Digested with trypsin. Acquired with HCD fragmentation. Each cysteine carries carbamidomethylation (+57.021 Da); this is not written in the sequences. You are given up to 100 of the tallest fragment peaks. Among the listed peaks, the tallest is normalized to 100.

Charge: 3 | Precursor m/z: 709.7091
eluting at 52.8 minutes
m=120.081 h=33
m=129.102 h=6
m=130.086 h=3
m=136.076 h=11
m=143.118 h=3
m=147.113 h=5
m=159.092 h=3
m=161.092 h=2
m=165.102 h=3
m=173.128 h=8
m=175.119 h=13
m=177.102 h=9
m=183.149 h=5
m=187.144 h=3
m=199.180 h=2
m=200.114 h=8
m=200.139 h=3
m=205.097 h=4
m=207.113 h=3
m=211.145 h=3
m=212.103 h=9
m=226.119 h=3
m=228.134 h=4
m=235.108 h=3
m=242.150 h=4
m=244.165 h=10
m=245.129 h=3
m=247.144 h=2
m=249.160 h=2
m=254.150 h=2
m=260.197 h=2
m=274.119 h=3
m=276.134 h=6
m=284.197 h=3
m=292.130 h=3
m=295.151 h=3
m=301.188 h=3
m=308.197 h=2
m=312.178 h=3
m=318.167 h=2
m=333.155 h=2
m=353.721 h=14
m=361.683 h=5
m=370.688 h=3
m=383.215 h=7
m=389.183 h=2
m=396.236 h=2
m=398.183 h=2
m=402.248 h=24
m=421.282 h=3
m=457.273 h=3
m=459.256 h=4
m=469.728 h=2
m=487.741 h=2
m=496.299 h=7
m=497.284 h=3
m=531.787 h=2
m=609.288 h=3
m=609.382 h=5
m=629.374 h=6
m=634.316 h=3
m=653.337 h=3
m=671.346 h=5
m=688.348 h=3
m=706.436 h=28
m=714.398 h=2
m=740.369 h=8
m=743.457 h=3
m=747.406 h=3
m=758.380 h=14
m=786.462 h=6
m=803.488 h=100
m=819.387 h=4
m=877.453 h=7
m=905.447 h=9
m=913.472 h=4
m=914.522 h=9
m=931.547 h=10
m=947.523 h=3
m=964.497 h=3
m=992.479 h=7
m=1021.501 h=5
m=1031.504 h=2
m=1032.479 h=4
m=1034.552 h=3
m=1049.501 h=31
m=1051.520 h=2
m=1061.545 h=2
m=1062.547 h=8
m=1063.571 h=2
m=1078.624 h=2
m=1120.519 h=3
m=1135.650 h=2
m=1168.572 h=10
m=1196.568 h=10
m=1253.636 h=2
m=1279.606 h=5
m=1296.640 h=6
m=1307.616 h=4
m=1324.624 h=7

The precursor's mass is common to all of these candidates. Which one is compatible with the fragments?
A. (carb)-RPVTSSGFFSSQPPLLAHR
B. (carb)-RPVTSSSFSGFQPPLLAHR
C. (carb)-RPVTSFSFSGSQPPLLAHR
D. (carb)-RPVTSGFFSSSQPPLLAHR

Best fit: B
Matches among the b and y ions: 17 for A, 22 for B, 16 for C and 16 for D.

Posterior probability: 0.99
Fragment matches: y7 (803.488), imm F (120.081), b10 (1049.501), y6 (706.436), y7++ (402.248), y6++ (353.721), b7 (758.380), y1 (175.119), a11 (1168.572), y8 (931.547), b11 (1196.568), y8-NH3 (914.522), b8 (905.447), int GF-CO (177.102), b1 (200.114), b7-H2O (740.369), b12 (1324.624), y4 (496.299), b9 (992.479), y3 (383.215), a8 (877.453), a12 (1296.640), int FQ (276.134), y7-NH3 (786.462), int PPLLAH (629.374), b6 (671.346), y5 (609.382), a10 (1021.501), int PL-CO (183.149), b10-NH3 (1032.479), int GF (205.097), int SF-CO (207.113), y18++ (964.497), b7-H2O++ (370.688), y2 (312.178), int FSG (292.130), y2-NH3 (295.151), b4 (497.284), int FSG-H2O (274.119), int PPLL (421.282), int PL (211.145), b6-H2O (653.337), int QP (226.119), int SF (235.108), int PPL (308.197), b9-H2O++ (487.741), y9 (1078.624), b3 (396.236), int GFQ (333.155)